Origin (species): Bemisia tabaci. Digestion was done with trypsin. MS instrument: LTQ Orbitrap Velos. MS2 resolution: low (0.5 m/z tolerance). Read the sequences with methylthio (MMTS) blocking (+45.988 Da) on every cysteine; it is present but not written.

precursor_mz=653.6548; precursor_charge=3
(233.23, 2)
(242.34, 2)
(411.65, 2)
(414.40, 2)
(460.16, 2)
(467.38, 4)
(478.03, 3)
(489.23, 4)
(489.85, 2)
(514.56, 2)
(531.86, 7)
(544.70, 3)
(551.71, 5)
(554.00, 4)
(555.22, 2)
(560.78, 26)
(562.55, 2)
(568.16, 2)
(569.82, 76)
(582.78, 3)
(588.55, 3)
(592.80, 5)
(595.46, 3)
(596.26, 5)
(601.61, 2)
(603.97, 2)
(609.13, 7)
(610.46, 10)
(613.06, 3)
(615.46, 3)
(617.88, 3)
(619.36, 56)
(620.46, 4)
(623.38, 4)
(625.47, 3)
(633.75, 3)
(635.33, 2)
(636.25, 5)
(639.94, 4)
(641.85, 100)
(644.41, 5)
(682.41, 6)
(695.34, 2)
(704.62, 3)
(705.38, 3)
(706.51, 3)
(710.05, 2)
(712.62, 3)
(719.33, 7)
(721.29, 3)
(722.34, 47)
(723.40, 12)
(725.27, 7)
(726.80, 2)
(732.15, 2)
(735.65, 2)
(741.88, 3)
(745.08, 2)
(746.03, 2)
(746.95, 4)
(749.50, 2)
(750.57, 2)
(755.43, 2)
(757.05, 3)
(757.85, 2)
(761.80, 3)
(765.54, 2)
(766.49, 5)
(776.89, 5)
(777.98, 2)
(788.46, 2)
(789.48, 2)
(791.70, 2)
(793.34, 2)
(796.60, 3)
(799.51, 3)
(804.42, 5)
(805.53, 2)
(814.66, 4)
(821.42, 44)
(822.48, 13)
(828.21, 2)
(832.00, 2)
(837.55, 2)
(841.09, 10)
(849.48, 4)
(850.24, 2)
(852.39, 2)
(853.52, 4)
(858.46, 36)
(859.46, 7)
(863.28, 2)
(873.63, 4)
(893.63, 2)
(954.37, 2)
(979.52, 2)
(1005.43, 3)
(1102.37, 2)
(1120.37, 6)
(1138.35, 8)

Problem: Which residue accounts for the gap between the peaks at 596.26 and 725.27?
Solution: Measured gap 129.01 versus residue mass 129.04: a match to glutamate (E).

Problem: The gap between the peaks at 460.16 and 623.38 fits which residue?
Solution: For a gap of 163.22, the match is tyrosine (Y), with residue mass 163.06.

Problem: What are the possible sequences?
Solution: FIAQYVVPSTQEEYER [confident]

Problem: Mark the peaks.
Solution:
b4	460.16
y9-H2O++	560.78
y9++	569.82
y4	596.26
y10-H2O++	610.46
y10++	619.36
b5	623.38
b6	722.34
b6 13C	723.40
y5	725.27
b7	821.42
b7 13C	822.48
y14-H2O++	841.09
y7	954.37
b9	1005.43
y9	1138.35

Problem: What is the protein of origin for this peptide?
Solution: NADH dehydrogenase [ubiquinone] 1 beta subcomplex subunit 5, mitochondrial (BEMITA_LOCUS1847, A0A9P0A2X4), residues 111 to 126.

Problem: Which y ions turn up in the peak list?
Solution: y4, y5, y7, y9 and y10.

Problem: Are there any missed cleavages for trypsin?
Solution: Count: 0.